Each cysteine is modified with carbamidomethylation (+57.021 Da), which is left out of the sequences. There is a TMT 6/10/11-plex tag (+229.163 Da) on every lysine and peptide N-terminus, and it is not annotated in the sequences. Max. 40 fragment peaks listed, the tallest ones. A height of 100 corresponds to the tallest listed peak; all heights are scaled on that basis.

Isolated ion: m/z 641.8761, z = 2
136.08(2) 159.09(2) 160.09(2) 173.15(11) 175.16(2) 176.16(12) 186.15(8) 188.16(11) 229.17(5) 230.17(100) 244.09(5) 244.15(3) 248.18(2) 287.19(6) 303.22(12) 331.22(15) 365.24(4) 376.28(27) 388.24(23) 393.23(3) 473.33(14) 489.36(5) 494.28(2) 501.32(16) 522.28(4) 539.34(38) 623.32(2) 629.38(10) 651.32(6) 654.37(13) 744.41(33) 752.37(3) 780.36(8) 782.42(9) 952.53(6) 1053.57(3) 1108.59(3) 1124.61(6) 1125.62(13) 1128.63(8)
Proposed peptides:
- TGIQDYK (prob. 0.99)
Mods: only the fixed ones
Chemical formula: C52[13C]8H97N11[15N]2O17
Cleavages seen: 6 of 6
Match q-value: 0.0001
Protein: Protein phosphatase 1 regulatory subunit 3A (Ppp1r3a, Q99MR9)
Residues: 470-476
Taxon: Mus musculus
Neutral mass: 1281.738 Da
What each peak is: 136.08 (imm(Y)) | 230.17 (tag ion) | 244.09 (internal QD) | 303.22 (a1) | 331.22 (b1) | 376.28 (y1) | 388.24 (b2) | 473.33 (a3) | 501.32 (b3) | 539.34 (y2) | 629.38 (b4) | 654.37 (y3) | 744.41 (b5) | 782.42 (y4) | 952.53 (y6)

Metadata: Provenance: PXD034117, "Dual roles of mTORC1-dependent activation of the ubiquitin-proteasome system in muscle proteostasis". The sample is from Mus musculus. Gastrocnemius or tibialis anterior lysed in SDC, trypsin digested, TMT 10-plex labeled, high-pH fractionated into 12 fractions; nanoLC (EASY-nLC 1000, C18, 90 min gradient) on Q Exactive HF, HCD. Sample details: material: skeletal muscle. Protein digestion was performed with trypsin. The mass spectrometer was Q Exactive HF.